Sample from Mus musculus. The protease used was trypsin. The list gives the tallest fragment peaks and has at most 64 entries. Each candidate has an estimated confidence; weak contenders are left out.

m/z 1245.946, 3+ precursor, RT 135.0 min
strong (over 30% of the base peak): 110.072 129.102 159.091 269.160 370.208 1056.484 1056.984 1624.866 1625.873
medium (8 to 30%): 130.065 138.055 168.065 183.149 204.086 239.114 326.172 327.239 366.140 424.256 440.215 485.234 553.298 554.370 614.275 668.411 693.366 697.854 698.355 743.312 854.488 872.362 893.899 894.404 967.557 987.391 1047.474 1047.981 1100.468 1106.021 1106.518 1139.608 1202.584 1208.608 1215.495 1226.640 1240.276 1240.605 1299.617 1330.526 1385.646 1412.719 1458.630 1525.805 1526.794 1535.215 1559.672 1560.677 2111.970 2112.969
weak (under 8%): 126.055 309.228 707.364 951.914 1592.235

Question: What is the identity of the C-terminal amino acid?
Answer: Leucine or isoleucine, L/I.

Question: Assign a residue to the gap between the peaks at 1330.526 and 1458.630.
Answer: The spacing of 128.104 matches lysine (K), whose residue mass is 128.095.

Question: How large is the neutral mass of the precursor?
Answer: 3734.816 Da [(m/z − 1.00728) × 3].

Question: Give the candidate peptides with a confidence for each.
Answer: KVVNLNGELGDSWIVPLDNLTKDDLDEEEDTHL [confident]

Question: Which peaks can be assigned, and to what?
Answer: 110.07 imm H, 159.09 imm W, 239.11 internal TH, 269.16 y2, 309.23 b3-H2O, 326.17 internal PLD, 327.24 b3, 370.21 y3, 424.26 b4-NH3, 440.22 internal PLDN, 485.23 y4, 553.30 internal PLDNL, 554.37 b5, 614.28 y5, 668.41 b6, 697.85 b13-H2O²⁺, 698.36 b13-NH3²⁺, 743.31 y6, 872.36 y7, 893.90 y15²⁺, 894.40 y15²⁺ M+1, 967.56 b9, 987.39 y8, 1047.47 y18-H2O²⁺, 1047.98 y18-NH3²⁺, 1056.48 y18²⁺, 1056.98 y18²⁺ M+1, 1100.47 y9, 1106.02 y19²⁺, 1106.52 y19²⁺ M+1, 1139.61 b11, 1215.50 y10, 1226.64 b12, 1240.28 p-NH3³⁺, 1240.61 p-NH3³⁺ M+1, 1330.53 y11, 1412.72 b13, 1458.63 y12, 1525.81 b14, 1559.67 y13, 1560.68 y13 M+1, 1624.87 b15, 1625.87 b15 M+1, 2111.97 y18, 2112.97 y18 M+1

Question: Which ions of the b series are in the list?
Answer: b3, b5, b6, b9, b11, b12, b13, b14 and b15.

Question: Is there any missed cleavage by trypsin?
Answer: It contains 2, located after K1 and K22.